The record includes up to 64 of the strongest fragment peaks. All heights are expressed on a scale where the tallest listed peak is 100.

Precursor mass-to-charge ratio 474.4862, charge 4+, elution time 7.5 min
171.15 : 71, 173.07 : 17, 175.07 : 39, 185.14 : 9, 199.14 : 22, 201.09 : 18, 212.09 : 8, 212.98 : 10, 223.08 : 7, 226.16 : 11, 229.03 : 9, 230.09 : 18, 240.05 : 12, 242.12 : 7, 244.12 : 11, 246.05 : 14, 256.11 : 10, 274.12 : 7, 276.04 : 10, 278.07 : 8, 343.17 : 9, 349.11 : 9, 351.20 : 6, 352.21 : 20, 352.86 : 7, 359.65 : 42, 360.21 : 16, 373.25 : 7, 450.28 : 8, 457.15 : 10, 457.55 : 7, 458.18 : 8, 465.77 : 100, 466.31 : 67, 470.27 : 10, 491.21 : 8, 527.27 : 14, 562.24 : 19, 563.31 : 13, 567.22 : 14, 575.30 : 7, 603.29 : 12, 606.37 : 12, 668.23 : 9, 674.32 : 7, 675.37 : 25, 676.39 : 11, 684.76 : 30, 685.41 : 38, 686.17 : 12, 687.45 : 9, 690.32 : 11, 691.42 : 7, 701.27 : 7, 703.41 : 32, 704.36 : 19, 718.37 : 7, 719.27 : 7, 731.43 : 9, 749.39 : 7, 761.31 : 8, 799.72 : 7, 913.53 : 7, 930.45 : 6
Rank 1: VVVTKYC(cam)DPDSYHRR (prob. 99%)
PTMs: carbamidomethylation on C7
Precursor error: +0.1 ppm
Share of listed intensity explained: 37%
Protein: Splicing factor U2AF 65 kDa subunit (U2AF2, P26368)
Protein's organism: Homo sapiens
Observed mass: 1893.916 Da
Peaks accounted for:
175.07 y(1)+ +R
718.37 y(5)+
359.65 y(5)++
930.45 y(7)+ +PD
465.77 y(7)++
603.29 y(9)++ +C(cam)D
684.76 y(10)++ +Y
199.14 b(2)+ +VV
527.27 b(5)+ +VTK
690.32 b(6)+ +Y
450.28 y(3)-H2O+
701.27 y(5)-NH3+
171.15 a(2)+
470.27 precursor-H2O++++

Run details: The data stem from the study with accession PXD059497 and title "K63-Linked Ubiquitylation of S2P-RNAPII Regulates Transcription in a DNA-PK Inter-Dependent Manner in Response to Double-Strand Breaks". The sample comes from Homo sapiens. The study examines which proteins interact with serine-2-phosphorylated RNA polymerase II (Polr2a) after DNA double-strand breaks. U2OS cells were left untreated or treated with neocarzinostatin for 30 minutes or 2 hours. Lysates were immunoprecipitated with an anti-S2P-RNAPII antibody or control IgG and analysed by label-free quantitation. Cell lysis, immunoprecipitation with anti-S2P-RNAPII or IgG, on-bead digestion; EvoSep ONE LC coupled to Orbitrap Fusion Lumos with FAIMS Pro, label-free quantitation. Protein cleavage by trypsin. These are HCD spectra acquired on Orbitrap Fusion Lumos. Fragment masses are of low resolution, good to about 0.5 m/z.